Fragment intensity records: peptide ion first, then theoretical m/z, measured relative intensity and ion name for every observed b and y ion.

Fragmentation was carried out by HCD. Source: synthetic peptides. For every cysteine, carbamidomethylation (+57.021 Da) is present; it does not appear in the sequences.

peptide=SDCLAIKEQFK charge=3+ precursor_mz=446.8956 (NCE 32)
147.11 37 y1
203.07 48 b2
294.18 36 y2
340.19 22 y5++
363.10 21 b3
396.73 23 y6++
422.24 24 y3
432.25 48 y7++
476.18 4 b4
488.79 43 y8++
547.22 5 b5
551.28 69 y4
568.81 56 y9++
626.32 36 y10++
679.38 100 y5
792.46 51 y6
863.50 94 y7
976.58 17 y8

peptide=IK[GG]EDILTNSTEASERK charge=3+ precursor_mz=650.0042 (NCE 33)
147.11 7 y1
243.14 8 b3++
295.67 6 y5++
303.21 14 y2
356.23 13 b2
360.19 3 y6++
410.71 14 y7++
413.74 3 b6++
432.26 5 y3
454.23 13 y8++
464.26 11 b7++
485.27 9 b3
511.25 9 y9++
519.29 37 y4
521.28 4 b8++
561.77 20 y10++
564.80 4 b9++
590.33 71 y5
600.30 34 b4
618.31 11 y11++
674.86 11 y12++
713.38 100 b5
719.37 78 y6
732.37 8 y13++
796.89 31 y14++
820.42 62 y7
826.47 52 b6
907.45 59 y8
917.96 16 y15++
927.51 17 b7
1021.49 56 y9
1041.56 5 b8
1122.54 46 y10
1235.62 11 y11

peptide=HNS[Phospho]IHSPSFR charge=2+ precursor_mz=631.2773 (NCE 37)
175.12 47 y1
252.11 100 b2
365.69 13 y6++
506.27 73 y4
593.30 85 y5
730.36 94 y6
843.45 68 y7

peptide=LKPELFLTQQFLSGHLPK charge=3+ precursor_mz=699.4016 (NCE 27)
147.11 2 y1
242.19 19 b2
244.17 13 y2
357.25 4 y3
449.76 1 y8++
551.33 4 y5
577.82 1 y10++
628.34 2 y11++
638.36 10 y6
673.38 1 b11++
684.89 2 y12++
728.43 2 b6
751.45 9 y7
758.42 4 y13++
814.96 5 y14++
841.52 1 b7
870.48 2 b15++
879.48 3 y15++
898.51 10 y8
927.02 2 b16++
928.01 100 y16++
942.57 2 b8
1026.57 5 y9
1070.62 2 b9
1154.63 4 y10
1198.68 1 b10
1255.68 5 y11
1368.76 3 y12
1515.83 1 y13

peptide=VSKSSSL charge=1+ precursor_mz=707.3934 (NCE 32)
187.11 11 b2
219.13 16 y2
306.17 3 y3
315.20 49 b3
393.20 6 y4
402.23 90 b4
489.27 38 b5
521.29 100 y5
576.30 36 b6
608.33 58 y6

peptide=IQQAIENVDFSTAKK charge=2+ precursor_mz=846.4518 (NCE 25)
147.11 5 y1
242.15 80 b2
275.21 8 y2
346.24 9 y3
370.21 48 b3
441.25 60 b4
447.29 8 y4
534.32 16 y5
554.33 30 b5
661.85 3 y12++
681.39 36 y6
683.37 16 b6
725.88 100 y13++
789.91 33 y14++
796.42 34 y7
797.42 11 b7
895.49 17 y8
896.48 21 b8
1009.53 45 y9
1011.51 15 b9
1138.57 100 y10
1158.58 8 b10
1251.66 55 y11
1322.70 50 y12
1417.70 3 b13
1450.75 38 y13

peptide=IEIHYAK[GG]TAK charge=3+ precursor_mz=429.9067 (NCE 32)
147.11 16 y1
218.15 12 y2
243.13 13 b2
319.20 17 y3
398.22 2 y6++
466.75 100 y7++
493.28 6 b4
523.29 12 y8++
561.34 18 y4
587.81 20 y9++
632.37 45 y5
656.34 2 b5
727.38 1 b6
795.44 83 y6
932.49 20 y7